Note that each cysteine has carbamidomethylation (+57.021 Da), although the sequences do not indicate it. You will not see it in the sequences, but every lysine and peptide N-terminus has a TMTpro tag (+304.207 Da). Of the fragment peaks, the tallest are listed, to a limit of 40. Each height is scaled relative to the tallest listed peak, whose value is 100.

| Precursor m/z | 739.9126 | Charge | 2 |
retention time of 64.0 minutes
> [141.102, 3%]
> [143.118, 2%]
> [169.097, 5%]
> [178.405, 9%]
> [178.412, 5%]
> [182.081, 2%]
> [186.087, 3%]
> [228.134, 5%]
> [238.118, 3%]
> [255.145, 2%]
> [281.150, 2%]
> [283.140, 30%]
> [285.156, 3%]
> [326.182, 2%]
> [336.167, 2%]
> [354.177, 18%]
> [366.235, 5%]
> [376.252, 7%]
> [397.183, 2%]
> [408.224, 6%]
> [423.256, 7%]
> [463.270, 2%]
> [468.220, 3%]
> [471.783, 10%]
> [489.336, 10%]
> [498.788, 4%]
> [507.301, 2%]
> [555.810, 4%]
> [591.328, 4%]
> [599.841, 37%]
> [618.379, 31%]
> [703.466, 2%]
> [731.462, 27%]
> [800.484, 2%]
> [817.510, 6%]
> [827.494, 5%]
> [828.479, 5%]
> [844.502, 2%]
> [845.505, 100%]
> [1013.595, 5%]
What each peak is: y1 +Y at 182.08, y2 +V at 281.15, b1 +A at 376.25, b2 +I at 489.34, b3 +E at 618.38, b4 +L at 731.46, b5 +N at 845.51, b7 +PA at 1013.60, b5-18 at 827.49, b5-17 at 828.48, a4 at 703.47, a5 at 817.51, internal PA-28 at 141.10, internal PA at 169.10, internal AN at 186.09, internal LN at 228.13, internal NPA at 283.14, internal NAV at 285.16, internal PANA at 354.18, internal NPAN at 397.18
Suggested sequence: AIELNPANAVY
Conf.: high, 99%
PTMs: only the fixed ones
Calculated monoisotopic mass: 1477.8101 Da
Explained intensity: 70%
Cleavages seen: 8 of 10
Observed mass: 1477.811 Da
Peptide ends: one end was not made by the enzyme
Order not fixed by the main ion series: P6-A7, N8-A9

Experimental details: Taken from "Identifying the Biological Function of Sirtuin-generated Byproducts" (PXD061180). Sample from Homo sapiens. The sample: strain: HCT116; material: cell lysate; extract: soluble fraction after 48-58 °C heat gradient; multiplexed treatments: water control, O-acetyl-ADP-ribose, ADP-ribose, nicotinamide, NAD, AMP (1 mM each). Protease used: trypsin. Acquisition details: instrument Orbitrap Fusion Lumos, fragmentation HCD.